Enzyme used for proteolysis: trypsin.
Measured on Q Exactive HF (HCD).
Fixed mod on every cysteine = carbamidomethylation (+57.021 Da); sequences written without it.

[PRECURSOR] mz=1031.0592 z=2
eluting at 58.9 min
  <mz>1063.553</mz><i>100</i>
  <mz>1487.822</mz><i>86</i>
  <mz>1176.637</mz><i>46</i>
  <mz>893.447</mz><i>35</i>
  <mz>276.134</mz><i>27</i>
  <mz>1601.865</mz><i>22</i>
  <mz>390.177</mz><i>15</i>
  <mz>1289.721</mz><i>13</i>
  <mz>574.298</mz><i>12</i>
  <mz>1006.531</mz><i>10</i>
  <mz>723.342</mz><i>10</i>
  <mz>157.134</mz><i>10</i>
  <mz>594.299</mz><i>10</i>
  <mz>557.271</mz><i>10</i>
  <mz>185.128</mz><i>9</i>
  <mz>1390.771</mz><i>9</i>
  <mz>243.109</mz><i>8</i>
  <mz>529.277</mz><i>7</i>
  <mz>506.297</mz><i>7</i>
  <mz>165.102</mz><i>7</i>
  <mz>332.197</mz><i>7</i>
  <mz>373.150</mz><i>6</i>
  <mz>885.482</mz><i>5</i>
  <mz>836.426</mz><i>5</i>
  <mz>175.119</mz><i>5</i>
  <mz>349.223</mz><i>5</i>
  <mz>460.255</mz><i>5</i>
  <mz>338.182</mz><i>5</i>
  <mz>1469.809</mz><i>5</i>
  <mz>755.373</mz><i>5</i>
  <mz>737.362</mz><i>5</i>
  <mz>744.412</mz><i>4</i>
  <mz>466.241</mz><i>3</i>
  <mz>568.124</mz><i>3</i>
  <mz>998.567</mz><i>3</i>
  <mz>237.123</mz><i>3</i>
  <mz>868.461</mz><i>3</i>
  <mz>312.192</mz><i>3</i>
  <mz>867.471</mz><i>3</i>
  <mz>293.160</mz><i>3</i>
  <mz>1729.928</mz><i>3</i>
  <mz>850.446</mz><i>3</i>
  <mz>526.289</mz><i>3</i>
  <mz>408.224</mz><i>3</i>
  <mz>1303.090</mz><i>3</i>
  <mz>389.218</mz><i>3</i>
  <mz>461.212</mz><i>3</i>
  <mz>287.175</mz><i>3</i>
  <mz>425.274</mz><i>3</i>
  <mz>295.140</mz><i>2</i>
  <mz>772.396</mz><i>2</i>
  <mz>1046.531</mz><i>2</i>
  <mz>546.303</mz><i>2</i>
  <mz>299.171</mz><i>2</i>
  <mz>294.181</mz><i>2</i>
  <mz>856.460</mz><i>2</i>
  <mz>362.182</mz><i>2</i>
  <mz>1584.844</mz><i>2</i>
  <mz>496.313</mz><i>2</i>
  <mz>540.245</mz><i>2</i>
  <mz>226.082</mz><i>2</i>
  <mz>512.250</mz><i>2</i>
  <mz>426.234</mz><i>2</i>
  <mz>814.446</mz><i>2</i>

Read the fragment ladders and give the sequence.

At charge 2+, a precursor m/z of 1031.0592 gives a neutral mass of 2060.104 Da.

y series, read from the C-terminus, starting from water plus a proton (19.018):
y1 175.119: +156.101 = R
y2 338.182: +163.063 = Y
y3 466.241: +128.059 = Q
y4 594.299: +128.058 = Q
y5 723.342: +129.043 = E
y6 836.426: +113.084 = L/I
y7 893.447: +57.021 = G
y8 1006.531: +113.084 = L/I
y9 1063.553: +57.022 = G
y10 1176.637: +113.084 = L/I
y11 1289.721: +113.084 = L/I
y12 1390.771: +101.050 = T
y13 1487.822: +97.051 = P
y14 1601.865: +114.043 = N
y15 1729.928: +128.063 = Q
From the end of the y ladder to the whole peptide (MH+): 331.18 = unidentified residues

With a proton (1.007) as the starting point, the b ladder from the N-terminus reads:
b2 185.128: +184.121 = a gap consistent with A + L/I
b3 332.197: +147.069 = F
b4 460.255: +128.058 = Q
b5 574.298: +114.043 = N
b7 772.396: +198.098 = a gap consistent with P + T
b8 885.482: +113.086 = L/I
b9 998.567: +113.085 = L/I

What the steps support is <184.121>FQNPTLLGLGLEQQYR; they leave the rest open. L is written for L/I.

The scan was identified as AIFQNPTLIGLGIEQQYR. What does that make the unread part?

The gap of 184.121 is AI, calculated 184.121.
The peptide's calculated mass is 2060.105 Da.

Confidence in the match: 99%
Annotated peaks: a2 = 157.134 | y1 = 175.119 | b2 = 185.128 | internal QN = 243.109 | internal FQ = 276.134 | internal PTL-H2O = 294.181 | internal PTL = 312.192 | b3 = 332.197 | y2 = 338.182 | internal IFQ = 389.218 | internal FQN = 390.177 | internal PTLI = 425.274 | internal NPTL = 426.234 | b4 = 460.255 | y3 = 466.241 | a5 = 546.303 | b5-NH3 = 557.271 | b5 = 574.298 | y4 = 594.299 | y5 = 723.342 | y13 2+ = 744.412 | b7-NH3 = 755.373 | b7 = 772.396 | y6 = 836.426 | y15-H2O 2+ = 856.460 | b8-H2O = 867.471 | b8-NH3 = 868.461 | b8 = 885.482 | y7 = 893.447 | b9 = 998.567 | y8 = 1006.531 | y9-NH3 = 1046.531 | y9 = 1063.553 | y10 = 1176.637 | y11 = 1289.721 | y12 = 1390.771 | y13-H2O = 1469.809 | y13 = 1487.822 | y14-NH3 = 1584.844 | y14 = 1601.865 | y15 = 1729.928